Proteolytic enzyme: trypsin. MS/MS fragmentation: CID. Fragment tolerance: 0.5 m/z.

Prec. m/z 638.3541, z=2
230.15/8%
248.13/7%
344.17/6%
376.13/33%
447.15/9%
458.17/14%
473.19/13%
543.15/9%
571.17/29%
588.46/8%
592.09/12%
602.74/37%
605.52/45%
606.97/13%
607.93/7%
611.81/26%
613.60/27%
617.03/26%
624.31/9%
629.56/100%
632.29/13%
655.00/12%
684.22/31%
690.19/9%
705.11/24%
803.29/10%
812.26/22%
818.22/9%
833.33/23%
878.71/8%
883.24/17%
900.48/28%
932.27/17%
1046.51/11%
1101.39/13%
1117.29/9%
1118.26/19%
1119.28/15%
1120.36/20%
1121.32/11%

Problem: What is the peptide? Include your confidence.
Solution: (tmt)-NNIIQAW(diox)R
Probability correct: 0.90

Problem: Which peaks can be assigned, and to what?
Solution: 344.17 -> b1, 458.17 -> b2, 543.15 -> a3, 571.17 -> b3, 592.09 -> y4, 629.56 -> prec-H2O²⁺, 684.22 -> b4, 705.11 -> y5, 812.26 -> b5, 818.22 -> y6, 883.24 -> b6, 932.27 -> y7, 1101.39 -> b7

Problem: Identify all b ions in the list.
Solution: b1, b2, b3, b4, b5, b6 and b7.